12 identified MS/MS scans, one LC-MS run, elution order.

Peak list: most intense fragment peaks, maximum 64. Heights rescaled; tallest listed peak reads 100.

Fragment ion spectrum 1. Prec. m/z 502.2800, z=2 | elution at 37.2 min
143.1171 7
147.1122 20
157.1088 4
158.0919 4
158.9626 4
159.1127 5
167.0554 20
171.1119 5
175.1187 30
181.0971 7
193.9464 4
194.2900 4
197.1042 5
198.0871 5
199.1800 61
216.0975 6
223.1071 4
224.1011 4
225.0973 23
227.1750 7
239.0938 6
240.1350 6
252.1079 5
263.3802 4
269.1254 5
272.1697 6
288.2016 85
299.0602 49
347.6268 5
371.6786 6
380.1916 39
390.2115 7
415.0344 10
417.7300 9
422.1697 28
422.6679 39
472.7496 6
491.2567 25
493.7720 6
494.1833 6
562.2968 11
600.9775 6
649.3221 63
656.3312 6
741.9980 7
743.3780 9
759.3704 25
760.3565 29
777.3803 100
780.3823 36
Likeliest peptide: LIQSATTNR, probability 0.99
Peak assignments: y1-H2O (157.1088), y1-NH3 (158.0919), y1 (175.1187), internal QS-H2O (198.0871), a2 (199.1800), internal QS (216.0975), b2 (227.1750), y7-H2O 2+ (380.1916), y3 (390.2115), y4 (491.2567), p-NH3 2+ (493.7720), y5 (562.2968), y6 (649.3221), y7-H2O (759.3704), y7-NH3 (760.3565), y7 (777.3803)

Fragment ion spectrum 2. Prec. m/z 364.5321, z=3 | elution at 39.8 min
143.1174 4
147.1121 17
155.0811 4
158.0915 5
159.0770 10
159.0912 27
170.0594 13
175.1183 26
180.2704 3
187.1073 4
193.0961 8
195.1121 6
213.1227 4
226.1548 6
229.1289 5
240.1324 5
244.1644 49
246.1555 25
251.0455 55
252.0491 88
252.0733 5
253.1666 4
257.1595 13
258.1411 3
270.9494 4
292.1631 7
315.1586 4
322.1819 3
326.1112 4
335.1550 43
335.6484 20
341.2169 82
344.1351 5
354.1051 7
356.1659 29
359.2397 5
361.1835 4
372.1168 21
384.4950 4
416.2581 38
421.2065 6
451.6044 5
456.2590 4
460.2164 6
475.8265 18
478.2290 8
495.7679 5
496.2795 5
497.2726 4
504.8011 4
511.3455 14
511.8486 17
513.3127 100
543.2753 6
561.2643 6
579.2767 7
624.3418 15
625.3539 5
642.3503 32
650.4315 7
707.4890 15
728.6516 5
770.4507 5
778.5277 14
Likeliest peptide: TGYKEPGIAR, probability 0.99
Peak assignments: y1-NH3 (158.0915), b2 (159.0770), y1 (175.1183), y2-NH3 (229.1289), y2 (246.1555), y5 2+ (257.1595), y3 (359.2397), y4 (416.2581), internal YKE (421.2065), internal GYKE (478.2290), y9 2+ (495.7679), y5-NH3 (496.2795), y5 (513.3127), b5-H2O (561.2643), b5 (579.2767), y6-H2O (624.3418), y6 (642.3503), y7 (770.4507)

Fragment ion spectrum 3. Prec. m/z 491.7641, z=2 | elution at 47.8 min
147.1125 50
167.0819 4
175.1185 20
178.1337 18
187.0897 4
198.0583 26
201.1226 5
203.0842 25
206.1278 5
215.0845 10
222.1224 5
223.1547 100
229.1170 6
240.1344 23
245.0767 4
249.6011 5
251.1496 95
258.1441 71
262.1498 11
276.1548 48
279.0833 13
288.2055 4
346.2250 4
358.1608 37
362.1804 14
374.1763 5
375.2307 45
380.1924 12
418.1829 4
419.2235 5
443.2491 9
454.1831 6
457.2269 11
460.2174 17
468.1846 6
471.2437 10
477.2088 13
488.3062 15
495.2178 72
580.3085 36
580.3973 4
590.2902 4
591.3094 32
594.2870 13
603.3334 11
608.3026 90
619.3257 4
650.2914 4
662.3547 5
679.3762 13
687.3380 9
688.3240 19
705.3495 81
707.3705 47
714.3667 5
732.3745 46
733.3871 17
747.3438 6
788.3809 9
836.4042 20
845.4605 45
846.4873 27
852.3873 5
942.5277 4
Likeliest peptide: HLEDLVEK, probability 0.99
Peak assignments: y1 (147.1125), internal DL-CO (201.1226), a2 (223.1547), internal DL (229.1170), internal ED (245.0767), b2 (251.1496), y2-H2O (258.1441), y2 (276.1548), internal LED (358.1608), b3-H2O (362.1804), b3 (380.1924), internal EDLV (457.2269), internal LEDL (471.2437), b4-H2O (477.2088), y4 (488.3062), b4 (495.2178), a5 (580.3085), b5-H2O (590.2902), y5 (603.3334), b5 (608.3026), a6 (679.3762), b6 (707.3705), y6-H2O (714.3667), y6 (732.3745), y7 (845.4605)

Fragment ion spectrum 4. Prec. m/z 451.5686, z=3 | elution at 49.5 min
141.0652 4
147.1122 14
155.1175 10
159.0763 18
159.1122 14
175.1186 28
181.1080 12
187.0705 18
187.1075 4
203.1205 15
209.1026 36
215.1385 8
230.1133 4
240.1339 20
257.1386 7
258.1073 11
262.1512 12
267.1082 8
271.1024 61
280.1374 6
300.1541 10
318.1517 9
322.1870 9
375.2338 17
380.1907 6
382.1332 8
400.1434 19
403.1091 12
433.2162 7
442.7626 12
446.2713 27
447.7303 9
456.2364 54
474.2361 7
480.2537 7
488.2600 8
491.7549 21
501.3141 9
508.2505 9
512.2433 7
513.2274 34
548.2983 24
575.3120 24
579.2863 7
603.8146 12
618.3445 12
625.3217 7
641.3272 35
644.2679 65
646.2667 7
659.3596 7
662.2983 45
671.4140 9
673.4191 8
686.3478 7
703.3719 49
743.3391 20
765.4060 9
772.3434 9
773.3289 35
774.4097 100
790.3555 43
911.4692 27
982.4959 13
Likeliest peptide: AGELAHAQEALSR, probability 0.99
Peak assignments: internal GE-CO (159.0763), y1 (175.1186), internal AH-CO (181.1080), internal GE (187.0705), internal AH (209.1026), a3 (230.1133), b3 (258.1073), y2 (262.1512), internal AHA (280.1374), internal GEL (300.1541), internal LAH (322.1870), y3 (375.2338), y4 (446.2713), y8 2+ (456.2364), y9 2+ (491.7549), y10 2+ (548.2983), y5 (575.3120), b6 (579.2863), y11-H2O 2+ (603.8146), y12 2+ (641.3272), y6-NH3 (686.3478), y6 (703.3719), y7 (774.4097), y8 (911.4692), y9 (982.4959)

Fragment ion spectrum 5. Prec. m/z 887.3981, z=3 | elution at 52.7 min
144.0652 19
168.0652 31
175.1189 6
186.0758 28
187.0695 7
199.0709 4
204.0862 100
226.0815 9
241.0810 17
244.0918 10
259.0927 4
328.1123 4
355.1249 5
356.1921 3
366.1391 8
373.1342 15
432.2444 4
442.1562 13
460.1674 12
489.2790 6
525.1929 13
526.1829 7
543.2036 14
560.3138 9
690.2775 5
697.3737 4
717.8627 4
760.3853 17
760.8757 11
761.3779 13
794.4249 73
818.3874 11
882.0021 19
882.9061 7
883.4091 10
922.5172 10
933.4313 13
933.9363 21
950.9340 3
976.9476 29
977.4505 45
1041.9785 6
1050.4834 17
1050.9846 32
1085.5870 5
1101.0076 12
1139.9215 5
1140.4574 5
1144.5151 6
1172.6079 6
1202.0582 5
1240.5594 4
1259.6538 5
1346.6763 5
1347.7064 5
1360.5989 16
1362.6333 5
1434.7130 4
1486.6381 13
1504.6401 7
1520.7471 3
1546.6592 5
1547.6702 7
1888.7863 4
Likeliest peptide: [+42.0106]-SENSTFSTEDSSSSSYKPHASNLR, probability 0.99
Peak assignments: y1 (175.1189), b2-H2O (241.0810), b2 (259.0927), b3-H2O (355.1249), b3 (373.1342), b4-H2O (442.1562), b4 (460.1674), y4 (489.2790), b5-H2O (543.2036), y5 (560.3138), b6-H2O (690.2775), y6 (697.3737), y14 2+ (760.8757), y14 2+ 13C (761.3779), y7 (794.4249), y15 2+ (818.3874), y16 2+ (882.9061), y16 2+ 13C (883.4091), y8 (922.5172), y17 2+ (933.4313), y17 2+ 13C (933.9363), y18 2+ (976.9476), y18 2+ 13C (977.4505), y19-NH3 2+ (1041.9785), y19 2+ (1050.4834), y19 2+ 13C (1050.9846), y9 (1085.5870), y20 2+ (1101.0076), y21 2+ (1144.5151), y10 (1172.6079), y11 (1259.6538), y12 (1346.6763), y14 (1520.7471)

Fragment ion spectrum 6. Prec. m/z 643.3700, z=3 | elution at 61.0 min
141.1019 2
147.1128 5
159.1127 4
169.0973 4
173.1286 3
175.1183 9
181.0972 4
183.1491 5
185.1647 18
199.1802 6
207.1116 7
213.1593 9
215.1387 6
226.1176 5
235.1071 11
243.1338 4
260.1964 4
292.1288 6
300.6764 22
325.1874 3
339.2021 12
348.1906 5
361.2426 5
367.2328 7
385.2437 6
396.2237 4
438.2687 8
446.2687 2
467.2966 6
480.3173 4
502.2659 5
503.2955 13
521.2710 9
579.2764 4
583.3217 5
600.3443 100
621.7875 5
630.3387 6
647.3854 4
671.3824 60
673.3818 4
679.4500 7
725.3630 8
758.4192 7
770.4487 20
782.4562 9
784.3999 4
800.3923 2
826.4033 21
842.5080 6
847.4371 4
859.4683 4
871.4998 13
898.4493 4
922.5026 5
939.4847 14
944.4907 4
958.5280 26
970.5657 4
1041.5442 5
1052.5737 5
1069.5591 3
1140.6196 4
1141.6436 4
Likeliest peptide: VIKPLQYQSTVAPGTVAR, probability 0.99
Peak assignments: internal AP-CO (141.1019), internal AP (169.0973), y1 (175.1183), a2 (185.1647), b2 (213.1593), internal APG (226.1176), internal QY (292.1288), y6 2+ (300.6764), internal VAPG (325.1874), internal PLQ (339.2021), y4 (446.2687), internal KPLQ (467.2966), internal PLQY (502.2659), y5 (503.2955), y6-NH3 (583.3217), y6 (600.3443), y7 (671.3824), b6 (679.4500), y8 (770.4487), b7 (842.5080), y9 (871.4998), y10 (958.5280), b8 (970.5657), y11-NH3 (1069.5591)

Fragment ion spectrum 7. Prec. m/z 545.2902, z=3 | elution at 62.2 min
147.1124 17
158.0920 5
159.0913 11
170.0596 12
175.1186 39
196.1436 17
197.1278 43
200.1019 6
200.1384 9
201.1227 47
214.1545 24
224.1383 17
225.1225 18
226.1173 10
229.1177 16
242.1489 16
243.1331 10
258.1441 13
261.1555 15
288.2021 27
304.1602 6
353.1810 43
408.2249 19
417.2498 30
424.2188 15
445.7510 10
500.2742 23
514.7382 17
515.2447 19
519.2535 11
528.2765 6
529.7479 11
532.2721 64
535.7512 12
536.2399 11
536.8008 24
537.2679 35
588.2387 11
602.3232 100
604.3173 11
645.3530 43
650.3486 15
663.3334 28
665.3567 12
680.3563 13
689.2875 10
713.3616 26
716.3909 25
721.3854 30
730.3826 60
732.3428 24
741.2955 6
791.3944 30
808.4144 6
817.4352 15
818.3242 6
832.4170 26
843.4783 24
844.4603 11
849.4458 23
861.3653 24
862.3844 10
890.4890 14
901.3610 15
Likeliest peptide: KEELYQLQGQLER, probability 0.99
Peak assignments: y1-NH3 (158.0920), y1 (175.1186), b2 (258.1441), y2 (304.1602), y3 (417.2498), b4 (500.2742), y4-NH3 (528.2765), y5 (602.3232), b5 (663.3334), y11-NH3 2+ (680.3563), y6-NH3 (713.3616), y6 (730.3826), b6 (791.3944), y7 (843.4783)
Looks chimeric with: SAEHYTETALDEIR (3+, m/z 545.59): y2 (288.2021), y4 (532.2721), b5 (588.2387), y5 (645.3530), b6 (689.2875), y6 (716.3909), y7 (817.4352), b7 (818.3242)

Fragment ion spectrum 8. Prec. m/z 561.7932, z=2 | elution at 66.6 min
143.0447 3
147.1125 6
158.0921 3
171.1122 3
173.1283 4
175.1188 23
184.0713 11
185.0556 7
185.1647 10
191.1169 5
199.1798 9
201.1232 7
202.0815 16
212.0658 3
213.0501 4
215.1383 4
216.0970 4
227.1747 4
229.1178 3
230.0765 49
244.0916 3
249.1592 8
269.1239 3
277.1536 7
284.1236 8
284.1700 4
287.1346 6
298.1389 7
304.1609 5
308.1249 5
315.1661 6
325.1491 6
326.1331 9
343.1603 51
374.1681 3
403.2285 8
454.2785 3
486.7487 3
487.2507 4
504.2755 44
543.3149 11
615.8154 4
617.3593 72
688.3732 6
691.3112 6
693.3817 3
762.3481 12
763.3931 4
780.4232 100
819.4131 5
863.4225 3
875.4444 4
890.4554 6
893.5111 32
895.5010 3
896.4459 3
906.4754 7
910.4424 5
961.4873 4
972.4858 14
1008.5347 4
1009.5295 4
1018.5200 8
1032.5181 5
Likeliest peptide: NDLYITVER, probability 0.99
Peak assignments: y1-NH3 (158.0921), internal TV-CO (173.1283), y1 (175.1188), internal TV (201.1232), a2 (202.0815), b2-H2O (212.0658), b2-NH3 (213.0501), internal IT (215.1383), internal DL (229.1178), b2 (230.0765), internal LY-CO (249.1592), internal LY (277.1536), y2-NH3 (287.1346), y2 (304.1609), a3 (315.1661), b3-H2O (325.1491), b3-NH3 (326.1331), b3 (343.1603), y3 (403.2285), y4-NH3 (487.2507), y4 (504.2755), y5 (617.3593), y6-NH3 (763.3931), y6 (780.4232), y7 (893.5111), y8 (1008.5347), y8 13C (1009.5295)

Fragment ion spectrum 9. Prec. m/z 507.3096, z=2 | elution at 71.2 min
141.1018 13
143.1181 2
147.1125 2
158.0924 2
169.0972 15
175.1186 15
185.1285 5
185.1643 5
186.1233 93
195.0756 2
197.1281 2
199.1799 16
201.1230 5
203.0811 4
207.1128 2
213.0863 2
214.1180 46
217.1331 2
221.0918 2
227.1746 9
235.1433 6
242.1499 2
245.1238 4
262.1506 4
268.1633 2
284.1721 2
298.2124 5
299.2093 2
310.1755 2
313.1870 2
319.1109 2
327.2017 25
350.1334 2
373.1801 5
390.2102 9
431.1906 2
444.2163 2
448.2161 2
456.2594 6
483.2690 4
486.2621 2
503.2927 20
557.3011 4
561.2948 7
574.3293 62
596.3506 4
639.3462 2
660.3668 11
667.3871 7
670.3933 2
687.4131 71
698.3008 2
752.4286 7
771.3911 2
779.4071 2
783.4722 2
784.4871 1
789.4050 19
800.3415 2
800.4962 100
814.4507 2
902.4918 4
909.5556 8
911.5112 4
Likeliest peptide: NVLLALQSR, probability 0.99
Peak assignments: y1-NH3 (158.0924), y1 (175.1186), internal LA (185.1285), a2 (186.1233), b2 (214.1180), internal LQ (242.1499), y2-NH3 (245.1238), y2 (262.1506), internal LLA (298.2124), a3 (299.2093), b3-NH3 (310.1755), internal ALQ (313.1870), b3 (327.2017), y3-NH3 (373.1801), y3 (390.2102), y4-NH3 (486.2621), y4 (503.2927), y5-NH3 (557.3011), y5 (574.3293), y6-NH3 (670.3933), y6 (687.4131), y7-NH3 (783.4722), y7 (800.4962)
Looks chimeric with: LLEVLSGER (2+, m/z 508.29): b2 (227.1746), y4 (448.2161), y5 (561.2948), y6 (660.3668), y7 (789.4050), y8 (902.4918)

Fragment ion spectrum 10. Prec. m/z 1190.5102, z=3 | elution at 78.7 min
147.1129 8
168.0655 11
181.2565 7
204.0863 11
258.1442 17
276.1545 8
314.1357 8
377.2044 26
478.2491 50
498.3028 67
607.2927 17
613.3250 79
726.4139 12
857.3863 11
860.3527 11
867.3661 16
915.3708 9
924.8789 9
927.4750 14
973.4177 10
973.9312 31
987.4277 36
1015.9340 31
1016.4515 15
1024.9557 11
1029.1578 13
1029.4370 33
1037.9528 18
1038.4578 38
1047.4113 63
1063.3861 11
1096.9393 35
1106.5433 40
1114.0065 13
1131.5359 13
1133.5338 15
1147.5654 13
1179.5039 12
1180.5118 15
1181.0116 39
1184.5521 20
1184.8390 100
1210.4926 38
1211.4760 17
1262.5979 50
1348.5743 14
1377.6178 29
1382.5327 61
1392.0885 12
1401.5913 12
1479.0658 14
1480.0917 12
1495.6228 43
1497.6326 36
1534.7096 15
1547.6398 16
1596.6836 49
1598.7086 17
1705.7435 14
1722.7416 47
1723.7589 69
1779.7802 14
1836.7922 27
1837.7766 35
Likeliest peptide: RLLDDISNGYDDTEDGGHTLGDCSYSYETTEK, probability 0.99
Peak assignments: y1 (147.1129), y2-H2O (258.1442), y2 (276.1545), y3 (377.2044), y4 (478.2491), b4 (498.3028), y5 (607.2927), b5 (613.3250), b6 (726.4139), y7 (857.3863), y15 2+ (867.3661), y17-H2O 2+ (915.3708), b8 (927.4750), b18 2+ (987.4277), b19-NH3 2+ (1029.4370), b19 2+ (1037.9528), b19 2+ 13C (1038.4578), y20 2+ (1096.9393), b21-H2O 2+ (1114.0065), b10 (1147.5654), b22 2+ (1180.5118), b22 2+ 13C (1181.0116), p-NH3 3+ (1184.8390), y10 (1210.4926), b11 (1262.5979), b25-NH3 2+ (1348.5743), b12 (1377.6178), y12 (1382.5327), b26-NH3 2+ (1392.0885), y13 (1495.6228), y14 (1596.6836), b15-NH3 (1705.7435), b15 (1722.7416), b15 13C (1723.7589), b16 (1779.7802), b17 (1836.7922)

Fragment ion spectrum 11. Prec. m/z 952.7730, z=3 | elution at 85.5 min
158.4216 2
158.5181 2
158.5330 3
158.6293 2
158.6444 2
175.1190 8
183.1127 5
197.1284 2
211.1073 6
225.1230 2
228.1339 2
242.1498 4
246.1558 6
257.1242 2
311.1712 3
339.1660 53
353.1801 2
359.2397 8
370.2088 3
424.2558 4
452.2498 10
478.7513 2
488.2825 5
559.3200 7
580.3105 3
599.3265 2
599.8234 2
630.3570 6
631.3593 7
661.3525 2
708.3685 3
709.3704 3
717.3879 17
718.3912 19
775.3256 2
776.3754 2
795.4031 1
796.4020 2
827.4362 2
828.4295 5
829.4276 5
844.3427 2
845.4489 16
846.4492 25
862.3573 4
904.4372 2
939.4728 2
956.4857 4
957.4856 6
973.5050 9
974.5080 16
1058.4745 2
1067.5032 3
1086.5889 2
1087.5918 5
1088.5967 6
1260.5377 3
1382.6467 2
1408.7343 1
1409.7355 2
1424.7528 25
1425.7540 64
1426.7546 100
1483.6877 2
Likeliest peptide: [-17.0265]-QGFSDKESPVSDLTSDLYQDKQEEK, probability 0.90
Peak assignments: y5 (661.3525), b7 (775.3256), y6 (776.3754), b8-H2O (844.3427), b8 (862.3573), y7 (904.4372), b10 (1058.4745), y8 (1067.5032), b12 (1260.5377), y11 (1382.6467), y12 (1483.6877)

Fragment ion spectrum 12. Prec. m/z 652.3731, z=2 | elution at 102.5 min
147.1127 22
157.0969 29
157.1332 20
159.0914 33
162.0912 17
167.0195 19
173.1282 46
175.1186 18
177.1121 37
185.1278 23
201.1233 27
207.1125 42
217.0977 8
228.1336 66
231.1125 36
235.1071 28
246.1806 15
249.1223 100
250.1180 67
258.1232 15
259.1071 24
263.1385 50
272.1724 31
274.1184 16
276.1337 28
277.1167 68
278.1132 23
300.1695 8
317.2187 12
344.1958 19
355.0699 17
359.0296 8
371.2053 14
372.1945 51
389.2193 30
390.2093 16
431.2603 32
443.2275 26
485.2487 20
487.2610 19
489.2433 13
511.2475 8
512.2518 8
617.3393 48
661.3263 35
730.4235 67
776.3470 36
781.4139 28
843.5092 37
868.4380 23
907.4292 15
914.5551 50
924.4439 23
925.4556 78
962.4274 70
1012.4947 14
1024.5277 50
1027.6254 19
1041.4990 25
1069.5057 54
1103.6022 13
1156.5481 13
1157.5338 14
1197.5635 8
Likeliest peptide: EFIAILWNAVK, probability 0.99
Peak assignments: y1 (147.1127), imm(W) (159.0914), y2 (246.1806), a2 (249.1223), b2-H2O (259.1071), b2 (277.1167), y3 (317.2187), b3-H2O (372.1945), y4 (431.2603), b4-H2O (443.2275), internal LWNA (485.2487), y5 (617.3393), y6 (730.4235), y7 (843.5092), y8 (914.5551), y9 (1027.6254)

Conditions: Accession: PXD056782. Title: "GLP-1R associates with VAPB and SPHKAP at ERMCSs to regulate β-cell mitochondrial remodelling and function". Species sampled: Rattus norvegicus. The study asks how the activated GLP-1 receptor in pancreatic beta cells links to mitochondrial remodelling. Anti-FLAG co-immunoprecipitates from rat INS-1 832/3 cells stably expressing SNAP/FLAG-tagged human GLP-1R were analysed by label-free LC-MS/MS to define receptor interactors under vehicle versus brief agonist stimulation. Conditions of this sample: material: beta cell line (insulinoma cells); extract: anti-FLAG co-immunoprecipitate, on-bead tryptic digest. Cleavage enzyme: trypsin. Mass spectrometer: Q Exactive. Fragmentation method: HCD.